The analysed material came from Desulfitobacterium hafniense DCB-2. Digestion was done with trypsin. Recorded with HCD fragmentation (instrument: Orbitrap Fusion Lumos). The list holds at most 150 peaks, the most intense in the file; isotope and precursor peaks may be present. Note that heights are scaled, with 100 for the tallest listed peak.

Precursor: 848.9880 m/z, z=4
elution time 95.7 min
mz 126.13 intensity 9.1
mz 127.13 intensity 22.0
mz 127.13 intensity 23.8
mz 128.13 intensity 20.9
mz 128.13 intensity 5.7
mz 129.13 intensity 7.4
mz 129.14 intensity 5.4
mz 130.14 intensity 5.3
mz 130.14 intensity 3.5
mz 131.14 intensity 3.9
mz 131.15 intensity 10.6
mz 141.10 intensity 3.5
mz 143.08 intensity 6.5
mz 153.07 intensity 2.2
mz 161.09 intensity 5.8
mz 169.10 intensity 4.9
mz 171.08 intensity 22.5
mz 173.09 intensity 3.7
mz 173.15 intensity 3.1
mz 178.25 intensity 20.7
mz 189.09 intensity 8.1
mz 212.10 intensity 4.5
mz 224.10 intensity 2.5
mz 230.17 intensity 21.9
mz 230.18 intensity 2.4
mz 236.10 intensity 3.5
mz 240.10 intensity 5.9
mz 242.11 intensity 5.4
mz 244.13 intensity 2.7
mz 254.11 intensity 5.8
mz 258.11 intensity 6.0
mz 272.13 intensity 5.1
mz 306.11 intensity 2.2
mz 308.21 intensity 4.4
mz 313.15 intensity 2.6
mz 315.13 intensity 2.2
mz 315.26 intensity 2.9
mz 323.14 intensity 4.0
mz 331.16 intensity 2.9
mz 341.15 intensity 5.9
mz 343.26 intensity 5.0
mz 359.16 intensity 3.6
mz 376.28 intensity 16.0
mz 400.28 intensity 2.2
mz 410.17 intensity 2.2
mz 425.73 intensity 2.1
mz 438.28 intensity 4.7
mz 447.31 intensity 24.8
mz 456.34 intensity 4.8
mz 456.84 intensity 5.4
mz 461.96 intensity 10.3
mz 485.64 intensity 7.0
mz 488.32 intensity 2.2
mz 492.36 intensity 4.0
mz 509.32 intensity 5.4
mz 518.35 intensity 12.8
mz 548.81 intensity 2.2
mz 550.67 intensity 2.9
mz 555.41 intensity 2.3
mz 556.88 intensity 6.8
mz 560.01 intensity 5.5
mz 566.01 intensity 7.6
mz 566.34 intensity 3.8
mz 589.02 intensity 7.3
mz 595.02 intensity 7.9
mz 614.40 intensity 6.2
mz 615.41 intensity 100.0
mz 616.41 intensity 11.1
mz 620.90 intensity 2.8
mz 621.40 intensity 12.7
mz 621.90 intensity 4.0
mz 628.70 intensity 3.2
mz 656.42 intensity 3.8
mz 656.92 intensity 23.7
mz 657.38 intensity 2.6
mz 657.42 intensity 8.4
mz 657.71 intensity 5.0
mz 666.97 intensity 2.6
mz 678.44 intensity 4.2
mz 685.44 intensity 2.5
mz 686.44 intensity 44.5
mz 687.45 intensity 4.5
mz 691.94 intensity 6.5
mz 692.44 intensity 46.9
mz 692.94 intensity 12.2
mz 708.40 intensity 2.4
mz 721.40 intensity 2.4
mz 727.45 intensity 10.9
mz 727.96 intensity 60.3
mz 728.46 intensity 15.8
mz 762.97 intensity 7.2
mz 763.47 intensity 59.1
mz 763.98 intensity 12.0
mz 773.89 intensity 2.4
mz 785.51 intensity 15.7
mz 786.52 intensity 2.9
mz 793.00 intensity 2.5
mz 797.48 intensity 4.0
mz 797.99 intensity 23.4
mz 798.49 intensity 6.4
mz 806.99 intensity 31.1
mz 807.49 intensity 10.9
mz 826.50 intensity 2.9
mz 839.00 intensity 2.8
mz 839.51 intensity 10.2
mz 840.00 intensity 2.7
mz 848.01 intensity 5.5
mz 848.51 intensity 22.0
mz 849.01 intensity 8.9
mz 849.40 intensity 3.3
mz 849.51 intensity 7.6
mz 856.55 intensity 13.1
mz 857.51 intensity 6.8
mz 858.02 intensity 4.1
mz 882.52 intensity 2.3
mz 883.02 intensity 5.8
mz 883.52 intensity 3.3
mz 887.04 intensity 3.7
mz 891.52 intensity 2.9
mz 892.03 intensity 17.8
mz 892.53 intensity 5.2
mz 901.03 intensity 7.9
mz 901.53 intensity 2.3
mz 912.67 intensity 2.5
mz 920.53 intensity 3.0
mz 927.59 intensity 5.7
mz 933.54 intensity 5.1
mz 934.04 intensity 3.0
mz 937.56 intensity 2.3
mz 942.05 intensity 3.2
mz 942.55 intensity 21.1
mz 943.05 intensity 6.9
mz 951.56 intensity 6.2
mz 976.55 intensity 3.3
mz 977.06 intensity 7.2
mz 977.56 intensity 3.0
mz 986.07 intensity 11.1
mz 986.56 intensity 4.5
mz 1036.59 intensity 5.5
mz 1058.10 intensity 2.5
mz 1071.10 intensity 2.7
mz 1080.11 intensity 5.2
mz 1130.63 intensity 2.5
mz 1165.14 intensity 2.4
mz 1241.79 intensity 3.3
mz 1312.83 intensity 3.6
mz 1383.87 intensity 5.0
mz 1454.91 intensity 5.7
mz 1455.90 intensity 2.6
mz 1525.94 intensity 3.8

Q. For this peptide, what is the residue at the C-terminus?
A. It is lysine (K).

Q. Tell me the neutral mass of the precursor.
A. With 1.00728 as the proton mass, (m/z − 1.00728) × 4 = 3391.923 Da.

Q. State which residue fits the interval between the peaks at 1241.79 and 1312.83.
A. The observed gap, 71.04, agrees with the residue mass of alanine (A), 71.04.

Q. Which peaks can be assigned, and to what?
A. 126.13 [reporter]; 127.13 [reporter]; 127.13 [reporter]; 128.13 [reporter]; 128.13 [reporter]; 129.13 [reporter]; 129.14 [reporter]; 130.14 [reporter]; 130.14 [reporter]; 131.14 [reporter]; 131.15 [reporter]; 141.10 [int AP-CO]; 143.08 [int AA]; 161.09 [int ST-CO]; 169.10 [int AP]; 171.08 [int ST-H2O]; 173.09 [int TA]; 189.09 [int ST]; 230.17 [cleaved tag]; 244.13 [int TAA]; 254.11 [int EAA-H2O]; 272.13 [int EAA]; 308.21 [y4(2+)]; 315.26 [a1]; 331.16 [int AAST]; 343.26 [b1]; 376.28 [y1]; 447.31 [y2]; 456.34 [b2]; 456.84 [b4(2+)]; 492.36 [b5(2+)]; 518.35 [y3]; 555.41 [b3]; 556.88 [b6(2+)]; 615.41 [y4]; 616.41 [y4 isotope]; 621.40 [b7(2+)]; 621.90 [b7(2+) isotope]; 656.92 [b8(2+)]; 657.42 [b8(2+) isotope]; 686.44 [y5]; 687.45 [y5 isotope]; 692.44 [b9(2+)]; 692.94 [b9(2+) isotope]; 727.96 [b10(2+)]; 728.46 [b10(2+) isotope]; 763.47 [b11(2+)]; 763.98 [b11(2+) isotope]; 785.51 [y6]; 786.52 [y6 isotope]; 797.99 [b12-H2O(2+)]; 798.49 [b12-H2O(2+) isotope]; 806.99 [b12(2+)]; 807.49 [b12(2+) isotope]; 856.55 [y7]; 857.51 [b13(2+)]; 858.02 [b13(2+) isotope]; 892.03 [b14-H2O(2+)]; 892.53 [b14-H2O(2+) isotope]; 901.03 [b14(2+)]; 901.53 [b14(2+) isotope]; 912.67 [b4]; 927.59 [y8]; 942.55 [b15-H2O(2+)]; 943.05 [b15-H2O(2+) isotope]; 951.56 [b15(2+)]; 986.07 [b16-H2O(2+)]; 986.56 [b16-H2O(2+) isotope]; 1036.59 [b17-H2O(2+)]; 1080.11 [b18-H2O(2+)]; 1130.63 [b19-H2O(2+)]; 1241.79 [b7]; 1312.83 [b8]; 1383.87 [b9]; 1454.91 [b10]; 1455.90 [b10 isotope]; 1525.94 [b11]

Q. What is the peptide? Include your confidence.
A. [TMT6plex]-ILVK[TMT6plex]AEEAAAASTSTSTSTSTAAVAPAAK[TMT6plex] (prob. 0.99)

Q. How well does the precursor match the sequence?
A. Theory gives m/z 848.9827; the error is then +6.2 ppm.

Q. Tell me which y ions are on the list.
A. y1, y2, y3, y4, y5, y6, y7 and y8.

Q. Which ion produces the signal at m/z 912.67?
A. The ion observed at m/z 912.67 is b4. It represents the first 4 residues (ILVK), charge 1+.